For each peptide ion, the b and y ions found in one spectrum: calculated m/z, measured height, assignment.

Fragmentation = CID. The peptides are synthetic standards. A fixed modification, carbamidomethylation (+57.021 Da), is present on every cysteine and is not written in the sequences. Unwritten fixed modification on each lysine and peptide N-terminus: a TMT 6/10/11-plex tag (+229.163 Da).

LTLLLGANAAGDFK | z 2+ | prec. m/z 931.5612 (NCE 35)
343.254	90	b(1)
376.276	120	y(1)
444.302	160	b(2)
523.344	799	y(2)
540.288	20	y(9)^2
557.386	430	b(3)
638.371	80	y(3)
670.470	829	b(4)
695.393	230	y(4)
766.430	260	y(5)
783.554	689	b(5)
837.467	220	y(6)
840.576	320	b(6)
911.613	280	b(7)
951.510	290	y(7)
1022.547	180	y(8)
1025.656	160	b(8)
1079.568	999	y(9)
1096.693	230	b(9)
1167.730	180	b(10)
1192.652	579	y(10)
1224.751	40	b(11)
1305.736	280	y(11)
1339.778	500	b(12)
1418.820	80	y(12)
1486.847	70	b(13)
1519.868	150	y(13)

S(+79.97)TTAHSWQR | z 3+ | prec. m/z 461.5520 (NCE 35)
175.119	110	y(1)
288.648	70	y(4)^2
303.178	50	y(2)
357.178	490	y(5)^2
392.696	200	y(6)^2
397.169	150	b(1)
404.184	490	b(5)^2
443.220	350	y(7)^2
447.700	170	b(6)^2
489.257	340	y(3)
493.744	220	y(8)^2
498.216	20	b(2)
540.739	50	b(7)^2
576.289	999	y(4)
599.264	30	b(3)
604.769	140	b(8)^2
670.301	90	b(4)
713.348	110	y(5)
784.385	20	y(6)

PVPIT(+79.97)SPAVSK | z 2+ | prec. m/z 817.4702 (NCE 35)
327.223	20	b(1)
376.276	240	y(1)
426.291	999	b(2)
463.308	320	y(2)
499.760	20	y(7)^2
523.344	40	b(3)
556.302	50	y(8)^2
562.376	130	y(3)
604.828	30	y(9)^2
633.413	140	y(4)
636.428	210	b(4)
654.362	40	y(10)^2
730.466	529	y(5)
904.474	30	b(6)
998.512	60	y(7)
1001.527	30	b(7)
1072.564	30	b(8)
1111.596	330	y(8)
1171.633	80	b(9)
1208.649	500	y(9)
1258.665	40	b(10)
1307.717	30	y(10)

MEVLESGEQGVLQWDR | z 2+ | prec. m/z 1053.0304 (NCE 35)
361.211	214	b(1)
476.225	71	y(3)
490.253	856	b(2)
589.322	714	b(3)
604.284	143	y(4)
702.406	571	b(4)
717.368	285	y(5)
816.436	71	y(6)
831.448	928	b(5)
873.458	285	y(7)
918.480	357	b(6)
975.502	143	b(7)
1001.516	500	y(8)
1104.544	428	b(8)
1130.559	71	y(9)
1187.580	357	y(10)
1232.603	214	b(9)
1274.612	999	y(11)
1289.625	214	b(10)
1388.693	357	b(11)
1403.655	500	y(12)
1501.777	214	b(12)
1516.739	500	y(13)
1615.807	285	y(14)
1629.836	143	b(13)
1744.850	214	y(15)
1930.942	285	b(15)

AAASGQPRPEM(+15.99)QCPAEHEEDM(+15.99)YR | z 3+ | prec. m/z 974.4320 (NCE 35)
485.218	599	y(3)
598.238	200	y(9)^2
1097.004	200	b(18)^2
1161.526	200	b(19)^2
1219.039	999	b(20)^2

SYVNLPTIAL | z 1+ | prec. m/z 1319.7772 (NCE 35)
480.266	80	b(2)
514.324	10	y(5)
579.334	110	b(3)
693.377	470	b(4)
806.461	999	b(5)
903.514	30	b(6)
1004.561	160	b(7)
1117.646	639	b(8)
1188.683	549	b(9)